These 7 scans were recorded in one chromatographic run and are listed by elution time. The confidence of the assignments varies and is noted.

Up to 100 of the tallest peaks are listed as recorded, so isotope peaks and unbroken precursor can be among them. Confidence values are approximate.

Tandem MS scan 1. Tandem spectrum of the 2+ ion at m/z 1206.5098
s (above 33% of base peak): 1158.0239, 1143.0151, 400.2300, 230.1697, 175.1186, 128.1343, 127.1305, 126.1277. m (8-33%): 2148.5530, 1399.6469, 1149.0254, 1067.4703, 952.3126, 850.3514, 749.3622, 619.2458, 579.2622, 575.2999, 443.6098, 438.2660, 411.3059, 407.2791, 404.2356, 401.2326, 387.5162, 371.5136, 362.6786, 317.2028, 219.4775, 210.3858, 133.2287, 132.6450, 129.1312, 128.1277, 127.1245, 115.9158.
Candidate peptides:
- (tmt)-SSGNSSSSGSGSGSTSAGSSS(ph)PGAR: 0.45
- (tmt)-SSGNSSSSGSGS(ph)GSTSAGSSSPGAR: 0.10
- (tmt)-SSGNSSSSGSGSGSTSAGS(ph)SSPGAR: 0.05
- (tmt)-SSGNSSSSGSGSGSTS(ph)AGSSSPGAR: 0.05
Positional isomers that this scan does not fully resolve.
Marked peaks under the best match:
175.1186 y1
400.2300 y4
317.2028 b1
404.2356 b2
575.2999 b4
749.3622 b6
1067.4703 b10
230.1697 intact tag
126.1277 reporter ion
127.1245 reporter ion
127.1305 reporter ion
128.1277 reporter ion
128.1343 reporter ion
129.1312 reporter ion
401.2326 y4+i

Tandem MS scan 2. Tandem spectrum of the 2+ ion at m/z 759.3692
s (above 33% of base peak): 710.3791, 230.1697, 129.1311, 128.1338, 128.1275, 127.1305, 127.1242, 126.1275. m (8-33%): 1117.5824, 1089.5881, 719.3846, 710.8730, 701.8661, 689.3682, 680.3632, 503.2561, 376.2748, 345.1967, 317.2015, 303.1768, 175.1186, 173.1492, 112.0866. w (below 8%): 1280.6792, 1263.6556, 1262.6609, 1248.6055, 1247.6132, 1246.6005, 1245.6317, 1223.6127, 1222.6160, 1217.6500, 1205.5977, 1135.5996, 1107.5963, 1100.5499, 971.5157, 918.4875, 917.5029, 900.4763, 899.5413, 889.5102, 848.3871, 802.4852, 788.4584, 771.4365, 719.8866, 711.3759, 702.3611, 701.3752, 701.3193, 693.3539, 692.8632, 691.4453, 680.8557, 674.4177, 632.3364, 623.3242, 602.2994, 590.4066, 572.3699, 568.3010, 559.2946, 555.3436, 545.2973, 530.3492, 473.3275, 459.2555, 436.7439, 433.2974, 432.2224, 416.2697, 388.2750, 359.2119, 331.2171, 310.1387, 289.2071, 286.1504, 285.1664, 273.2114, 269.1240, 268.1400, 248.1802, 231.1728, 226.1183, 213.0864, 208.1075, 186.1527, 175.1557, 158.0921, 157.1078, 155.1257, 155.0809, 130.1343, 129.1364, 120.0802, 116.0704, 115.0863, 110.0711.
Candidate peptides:
- (tmt)-SVRFS(ph)EAEQR: 0.99
PTMs: a TMT 6/10/11-plex tag on the N-terminus and phosphorylation on S5 | Theoretical neutral mass: 1516.7238 Da | Mass error: +0.0 ppm | Share of listed intensity explained: 67% | Protein match: DNA replication licensing factor MCM7 (MCM7, P33993) | Position in protein: 674-683
Marked peaks:
175.1186 y1
303.1768 y2
432.2224 y3
503.2561 y4
317.2015 b1
416.2697 b2
572.3699 b3
157.1078 y1-H2O
158.0921 y1-NH3
285.1664 y2-H2O
286.1504 y2-NH3
701.3193 y6-H3PO4
848.3871 y7-H3PO4
555.3436 b3-NH3
788.4584 b5-H3PO4
917.5029 b6-H3PO4
459.2555 b6-H3PO4(2+)
1117.5824 b8-H3PO4
559.2946 b8-H3PO4(2+)
1245.6317 b9-H3PO4
623.3242 b9-H3PO4(2+)
289.2071 a1
388.2750 a2
710.3791 precursor-H3PO4(2+)
112.0866 R-NH3 immonium
120.0802 F immonium
230.1697 intact tag
126.1275 reporter ion
127.1242 reporter ion
127.1305 reporter ion
128.1275 reporter ion
128.1338 reporter ion
129.1311 reporter ion
129.1364 reporter ion
130.1343 reporter ion
231.1728 intact tag+i

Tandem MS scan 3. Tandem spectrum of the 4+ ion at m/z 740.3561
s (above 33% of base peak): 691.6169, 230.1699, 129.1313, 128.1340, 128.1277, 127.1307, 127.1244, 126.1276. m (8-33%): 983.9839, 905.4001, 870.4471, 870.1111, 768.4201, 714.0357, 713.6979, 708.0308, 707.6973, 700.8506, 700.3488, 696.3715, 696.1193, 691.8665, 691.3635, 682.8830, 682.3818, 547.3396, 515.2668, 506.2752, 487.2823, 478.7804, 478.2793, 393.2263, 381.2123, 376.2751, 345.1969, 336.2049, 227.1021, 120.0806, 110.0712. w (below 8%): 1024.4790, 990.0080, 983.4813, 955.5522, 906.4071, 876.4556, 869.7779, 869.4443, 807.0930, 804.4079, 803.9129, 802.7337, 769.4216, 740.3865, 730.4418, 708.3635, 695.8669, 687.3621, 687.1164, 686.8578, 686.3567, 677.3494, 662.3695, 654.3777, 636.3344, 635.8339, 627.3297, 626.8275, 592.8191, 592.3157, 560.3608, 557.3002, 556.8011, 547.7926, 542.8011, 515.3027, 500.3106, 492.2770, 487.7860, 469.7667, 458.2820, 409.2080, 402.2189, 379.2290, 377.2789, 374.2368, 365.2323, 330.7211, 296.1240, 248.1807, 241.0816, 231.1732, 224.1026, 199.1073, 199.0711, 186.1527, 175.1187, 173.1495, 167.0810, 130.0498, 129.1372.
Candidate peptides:
- (tmt)-DGLRNPETASEPLS(ph)EPES(ph)QRK(tmt): 0.70
- (tmt)-DGLRNPETAS(ph)EPLS(ph)EPESQRK(tmt): 0.20
Positional isomers that this scan does not fully resolve.
Protein match: Mitoguardin 2 (MIGA2, Q7L4E1) | Position in protein: 211-231
Marked peaks under the best match:
376.2751 y1
330.7211 y3(2+)
345.1969 b1
402.2189 b2
515.3027 b3
336.2049 b4(2+)
393.2263 b5(2+)
506.2752 b7(2+)
556.8011 b8(2+)
592.3157 b9(2+)
635.8339 b10(2+)
700.3488 b11(2+)
365.2323 y4-H3PO4(2+)
955.5522 y6-H3PO4
478.2793 y6-H3PO4(2+)
542.8011 y7-H3PO4(2+)
654.3777 b4-NH3
768.4201 b5-NH3
547.7926 b8-H2O(2+)
626.8275 b10-H2O(2+)
230.1699 intact tag
126.1276 reporter ion
127.1244 reporter ion
127.1307 reporter ion
128.1277 reporter ion
128.1340 reporter ion
129.1313 reporter ion
129.1372 reporter ion
231.1732 intact tag+i
377.2789 y1+i
478.7804 y6-H3PO4(2+)+i
557.3002 b8(2+)+i
592.8191 b9(2+)+i
627.3297 b10-H2O(2+)+i
636.3344 b10(2+)+i
700.8506 b11(2+)+i
769.4216 b5-NH3+i

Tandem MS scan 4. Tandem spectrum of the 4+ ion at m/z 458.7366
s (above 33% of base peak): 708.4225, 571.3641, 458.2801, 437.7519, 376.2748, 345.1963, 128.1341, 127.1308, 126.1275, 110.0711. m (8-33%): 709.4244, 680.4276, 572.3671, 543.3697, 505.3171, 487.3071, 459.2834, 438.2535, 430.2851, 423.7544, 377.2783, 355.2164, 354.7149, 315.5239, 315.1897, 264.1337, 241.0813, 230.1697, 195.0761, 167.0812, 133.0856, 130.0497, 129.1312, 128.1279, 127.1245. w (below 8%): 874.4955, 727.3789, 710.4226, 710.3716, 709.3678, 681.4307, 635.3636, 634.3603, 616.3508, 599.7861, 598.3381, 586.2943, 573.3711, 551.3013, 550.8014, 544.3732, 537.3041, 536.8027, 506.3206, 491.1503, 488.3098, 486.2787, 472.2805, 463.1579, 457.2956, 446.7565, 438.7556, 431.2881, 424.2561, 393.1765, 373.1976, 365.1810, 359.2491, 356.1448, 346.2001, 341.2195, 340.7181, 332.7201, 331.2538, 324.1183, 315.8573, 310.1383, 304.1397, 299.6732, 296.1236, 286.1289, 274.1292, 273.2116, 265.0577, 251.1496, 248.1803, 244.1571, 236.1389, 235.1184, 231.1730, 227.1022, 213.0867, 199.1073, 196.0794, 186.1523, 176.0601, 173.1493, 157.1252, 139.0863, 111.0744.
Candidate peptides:
- (tmt)-DLLHPS(ph)PEEEK(tmt): 0.99
PTMs: a TMT 6/10/11-plex tag on the N-terminus, phosphorylation on S6 and a TMT 6/10/11-plex tag on K11 | Theoretical neutral mass: 1830.9170 Da | Mass error: +0.1 ppm | Share of listed intensity explained: 73% | Protein match: Small ribosomal subunit protein eS27 (RPS27, P42677) | Position in protein: 6-16
Marked peaks:
376.2748 y1
505.3171 y2
634.3603 y3
345.1963 b1
571.3641 b3
708.4225 b4
354.7149 b4(2+)
599.7861 b8(2+)
359.2491 y1-NH3
487.3071 y2-H2O
244.1571 y2-H2O(2+)
616.3508 y3-H2O
373.1976 y4-H2O(2+)
874.4955 b6-H3PO4
437.7519 b6-H3PO4(2+)
486.2787 b7-H3PO4(2+)
550.8014 b8-H3PO4(2+)
430.2851 a2
543.3697 a3
680.4276 a4
199.1073 internal PE-CO
227.1022 internal PE
235.1184 internal HP
251.1496 internal LH
265.0577 internal PS(ph)
356.1448 internal PEE
491.1503 internal PS(ph)PE
110.0711 H immonium
230.1697 intact tag
126.1275 reporter ion
127.1245 reporter ion
127.1308 reporter ion
128.1279 reporter ion
128.1341 reporter ion
129.1312 reporter ion
111.0744 H immonium+i
231.1730 intact tag+i
346.2001 b1+i
355.2164 b4(2+)+i
377.2783 y1+i
431.2881 a2+i
438.2535 b6-H3PO4(2+)+i
438.7556 b6-H3PO4(2+)+2i
488.3098 y2-H2O+i
506.3206 y2+i
544.3732 a3+i
551.3013 b8-H3PO4(2+)+i
572.3671 b3+i
573.3711 b3+2i
635.3636 y3+i
681.4307 a4+i
709.4244 b4+i
710.4226 b4+2i

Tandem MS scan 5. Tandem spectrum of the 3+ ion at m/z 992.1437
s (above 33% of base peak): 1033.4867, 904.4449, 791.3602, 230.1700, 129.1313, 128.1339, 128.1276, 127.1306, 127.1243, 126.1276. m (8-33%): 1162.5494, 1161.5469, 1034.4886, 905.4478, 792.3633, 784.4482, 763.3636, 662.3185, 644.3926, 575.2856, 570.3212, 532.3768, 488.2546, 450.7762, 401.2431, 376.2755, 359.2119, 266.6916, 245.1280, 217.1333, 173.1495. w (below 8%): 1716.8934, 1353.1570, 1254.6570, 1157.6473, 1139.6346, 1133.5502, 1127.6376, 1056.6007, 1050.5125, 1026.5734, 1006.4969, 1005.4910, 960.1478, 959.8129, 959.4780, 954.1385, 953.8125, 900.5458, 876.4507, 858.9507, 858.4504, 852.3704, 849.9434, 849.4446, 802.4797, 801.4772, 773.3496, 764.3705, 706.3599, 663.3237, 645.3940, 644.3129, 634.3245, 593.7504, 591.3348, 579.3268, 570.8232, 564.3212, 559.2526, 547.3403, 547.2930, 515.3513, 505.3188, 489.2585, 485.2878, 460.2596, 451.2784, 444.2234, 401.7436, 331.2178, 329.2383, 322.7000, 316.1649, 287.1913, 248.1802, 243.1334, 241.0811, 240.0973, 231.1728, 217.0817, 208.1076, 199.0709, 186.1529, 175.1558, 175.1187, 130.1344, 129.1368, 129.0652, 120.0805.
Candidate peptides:
- (tmt)-EESSELEQPFAQDTSS(ph)VGPDRK(tmt): 0.85
- (tmt)-EESSELEQPFAQDTS(ph)SVGPDRK(tmt): 0.10
Positional isomers that this scan does not fully resolve.
PTMs: a TMT 6/10/11-plex tag on the N-terminus, phosphorylation on S16 and a TMT 6/10/11-plex tag on K22 | Theoretical neutral mass: 2973.4010 Da | Mass error: +2.8 ppm | Share of listed intensity explained: 86%
Marked peaks under the best match:
376.2755 y1
532.3768 y2
266.6916 y2(2+)
801.4772 y5
401.2431 y5(2+)
900.5458 y6
450.7762 y6(2+)
359.2119 b1
488.2546 b2
575.2856 b3
662.3185 b4
791.3602 b5
904.4449 b6
1033.4867 b7
1161.5469 b8
515.3513 y2-NH3
784.4482 y5-NH3
1050.5125 y7-NH3
485.2878 y7-H3PO4(2+)
1056.6007 y8-H3PO4
1157.6473 y9-H3PO4
579.3268 y9-H3PO4(2+)
858.4504 y14-H3PO4(2+)
644.3129 b4-H2O
773.3496 b5-H2O
331.2178 a1
460.2596 a2
547.2930 a3
634.3245 a4
763.3636 a5
876.4507 a6
1005.4910 a7
1133.5502 a8
959.4780 precursor-H3PO4(3+)
199.0709 internal ES-H2O
217.0817 internal ES
217.1333 internal PF-CO
243.1334 internal EL
245.1280 internal PF
316.1649 internal PFA
444.2234 internal QPFA
559.2526 internal PFAQD
120.0805 F immonium
230.1700 intact tag
126.1276 reporter ion
127.1243 reporter ion
127.1306 reporter ion
128.1276 reporter ion
128.1339 reporter ion
129.1313 reporter ion
129.1368 reporter ion
130.1344 reporter ion
231.1728 intact tag+i
401.7436 y5(2+)+i
451.2784 y6(2+)+i
489.2585 b2+i
663.3237 b4+i
764.3705 a5+i
792.3633 b5+i
802.4797 y5+i
858.9507 y14-H3PO4(2+)+i
905.4478 b6+i
959.8129 precursor-H3PO4(3+)+i
960.1478 precursor-H3PO4(3+)+2i
1006.4969 a7+i
1034.4886 b7+i
1162.5494 b8+i

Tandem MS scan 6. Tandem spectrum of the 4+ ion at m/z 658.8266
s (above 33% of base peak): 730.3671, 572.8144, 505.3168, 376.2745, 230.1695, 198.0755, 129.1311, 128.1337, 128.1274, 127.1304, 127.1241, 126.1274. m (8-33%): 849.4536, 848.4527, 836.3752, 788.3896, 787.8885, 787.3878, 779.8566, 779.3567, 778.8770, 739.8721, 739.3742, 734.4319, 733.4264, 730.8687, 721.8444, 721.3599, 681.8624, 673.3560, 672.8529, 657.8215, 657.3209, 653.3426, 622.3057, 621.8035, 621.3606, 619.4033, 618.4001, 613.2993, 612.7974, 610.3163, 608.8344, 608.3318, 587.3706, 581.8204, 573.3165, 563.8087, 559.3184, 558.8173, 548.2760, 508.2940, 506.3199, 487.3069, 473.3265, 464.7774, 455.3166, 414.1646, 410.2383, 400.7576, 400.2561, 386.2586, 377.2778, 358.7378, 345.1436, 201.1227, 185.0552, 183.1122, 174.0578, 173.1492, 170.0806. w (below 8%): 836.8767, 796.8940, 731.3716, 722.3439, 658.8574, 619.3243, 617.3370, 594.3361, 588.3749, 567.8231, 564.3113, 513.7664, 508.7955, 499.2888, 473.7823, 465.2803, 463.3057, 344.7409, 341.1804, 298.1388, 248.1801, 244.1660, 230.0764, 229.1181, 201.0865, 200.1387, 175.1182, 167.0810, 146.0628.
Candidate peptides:
- (tmt)-K(tmt)ET(ph)ESEAEDNLDDLEK(tmt): 0.99
PTMs: a TMT 6/10/11-plex tag on the N-terminus, a TMT 6/10/11-plex tag on K1, phosphorylation on T3 and a TMT 6/10/11-plex tag on K16 | Theoretical neutral mass: 2631.2773 Da | Mass error: +0.0 ppm | Share of listed intensity explained: 73% | Protein match: Serine/arginine repetitive matrix protein 1 (SRRM1, Q8IYB3) | Position in protein: 870-885
Marked peaks:
376.2745 y1
505.3168 y2
618.4001 y3
733.4264 y4
848.4527 y5
358.7378 b2(2+)
513.7664 b4(2+)
621.8035 b6(2+)
721.8444 b8(2+)
779.3567 b9(2+)
836.3752 b10(2+)
487.3069 y2-H2O
400.2561 b3-H3PO4(2+)
464.7774 b4-H3PO4(2+)
508.2940 b5-H3PO4(2+)
548.2760 b5-H2O(2+)
572.8144 b6-H3PO4(2+)
612.7974 b6-H2O(2+)
608.3318 b7-H3PO4(2+)
672.8529 b8-H3PO4(2+)
730.3671 b9-H3PO4(2+)
787.3878 b10-H3PO4(2+)
201.0865 internal EA
201.1227 internal LD-CO
229.1181 internal LD
230.0764 internal DN
230.1695 intact tag
126.1274 reporter ion
127.1241 reporter ion
127.1304 reporter ion
128.1274 reporter ion
128.1337 reporter ion
129.1311 reporter ion
377.2778 y1+i
400.7576 b3-H3PO4(2+)+i
465.2803 b4-H3PO4(2+)+i
506.3199 y2+i
508.7955 b5-H3PO4(2+)+i
573.3165 b6-H3PO4(2+)+i
608.8344 b7-H3PO4(2+)+i
613.2993 b6-H2O(2+)+i
619.4033 y3+i
622.3057 b6(2+)+i
673.3560 b8-H3PO4(2+)+i
722.3439 b8(2+)+i
730.8687 b9-H3PO4(2+)+i
731.3716 b9-H3PO4(2+)+2i
734.4319 y4+i
779.8566 b9(2+)+i
787.8885 b10-H3PO4(2+)+i
788.3896 b10-H3PO4(2+)+2i
836.8767 b10(2+)+i
849.4536 y5+i

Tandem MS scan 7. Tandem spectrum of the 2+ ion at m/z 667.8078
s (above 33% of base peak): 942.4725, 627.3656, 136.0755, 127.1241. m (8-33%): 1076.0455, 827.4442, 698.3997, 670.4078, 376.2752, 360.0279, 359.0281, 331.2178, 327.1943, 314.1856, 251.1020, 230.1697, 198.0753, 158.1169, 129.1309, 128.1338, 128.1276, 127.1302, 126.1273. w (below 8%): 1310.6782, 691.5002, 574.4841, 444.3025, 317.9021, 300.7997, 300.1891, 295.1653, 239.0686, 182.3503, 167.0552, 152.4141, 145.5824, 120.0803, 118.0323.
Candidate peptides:
- (tmt)-TS(ph)PDT(ph)LRR: 0.50
- (tmt)-T(ph)SPDT(ph)LRR: 0.25
- (tmt)-T(ph)S(ph)PDTLRR: 0.15
Positional isomers that this scan does not fully resolve.
Protein match: Serine/arginine-rich splicing factor 2 (SRSF2, Q01130) | Position in protein: 25-32
Marked peaks under the best match:
444.3025 y3
331.2178 b1
230.1697 intact tag
126.1273 reporter ion
127.1241 reporter ion
127.1302 reporter ion
128.1276 reporter ion
128.1338 reporter ion
129.1309 reporter ion

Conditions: The material is from Homo sapiens. The sample: strain: HuCCT1; material: biliary tract cancer cells; extract: IMAC phosphopeptide enrichment. Protease: trypsin. Data acquired on Q Exactive.